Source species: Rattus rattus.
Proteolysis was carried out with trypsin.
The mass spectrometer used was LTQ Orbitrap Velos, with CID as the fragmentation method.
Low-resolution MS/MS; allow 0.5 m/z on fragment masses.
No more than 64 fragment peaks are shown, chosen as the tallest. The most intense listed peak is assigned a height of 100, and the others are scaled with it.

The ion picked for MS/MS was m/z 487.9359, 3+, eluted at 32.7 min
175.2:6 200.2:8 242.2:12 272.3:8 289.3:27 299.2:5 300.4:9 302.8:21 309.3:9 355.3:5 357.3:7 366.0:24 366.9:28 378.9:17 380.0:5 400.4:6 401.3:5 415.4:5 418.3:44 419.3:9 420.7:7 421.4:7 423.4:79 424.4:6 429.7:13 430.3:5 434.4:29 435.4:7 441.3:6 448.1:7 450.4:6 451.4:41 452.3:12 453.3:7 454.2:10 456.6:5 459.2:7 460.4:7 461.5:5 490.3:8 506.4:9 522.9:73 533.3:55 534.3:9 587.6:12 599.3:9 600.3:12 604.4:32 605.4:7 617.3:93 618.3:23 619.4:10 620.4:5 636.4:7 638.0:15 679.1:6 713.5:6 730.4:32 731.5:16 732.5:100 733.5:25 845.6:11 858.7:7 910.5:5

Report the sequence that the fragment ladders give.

The 3+ precursor ion, m/z 487.9359, has neutral mass 1460.786 Da.

y ladder from the C-terminus, baseline water + proton = 19.018:
y1 175.2: +156.2 = R
y2 289.3: +114.1 = N
y3 418.3: +129.0 = E
y5 617.3: +199.0 = a gap that could be A + Q
y6 730.4: +113.1 = L/I
Beyond the last y ion, up to the whole peptide (MH+): 731.4 = unidentified residues

b-ion ladder, read starting at the N-terminus, from a single proton (1.007):
b1 434.4: +433.4 = E with the terminal +304.21
b2 533.3: +98.9 = V
b3 604.4: +71.1 = A
b4 732.5: +128.1 = Q
b5 845.6: +113.1 = L/I

Together the steps give (+304.21)-EVAQL<199.0>ENR, with each open stretch written as its mass. Mass does not tell L from I, so L stands for either.

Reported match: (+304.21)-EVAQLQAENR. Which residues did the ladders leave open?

QA accounts for the 199.0 gap (calc. 199.096).
Its calculated mass is 1460.789 Da, and the precursor gives 1460.786.

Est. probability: 99%
Assignments:
175.2  y(1)
272.3  y(2)-NH3
289.3  y(2)
300.4  y(5)-H2O 2+
302.8  b(3) 2+
309.3  y(5) 2+
366.0  y(6) 2+
366.9  b(4) 2+
418.3  y(3)
419.3  y(3) 13C
423.4  b(5) 2+
429.7  y(7) 2+
434.4  b(1)
435.4  b(1) 13C
522.9  b(7) 2+
533.3  b(2)
534.3  b(2) 13C
587.6  b(8) 2+
599.3  y(5)-H2O
600.3  y(5)-NH3
604.4  b(3)
605.4  b(3) 13C
617.3  y(5)
618.3  y(5) 13C
730.4  y(6)
731.5  y(6) 13C
732.5  b(4)
733.5  b(4) 13C
845.6  b(5)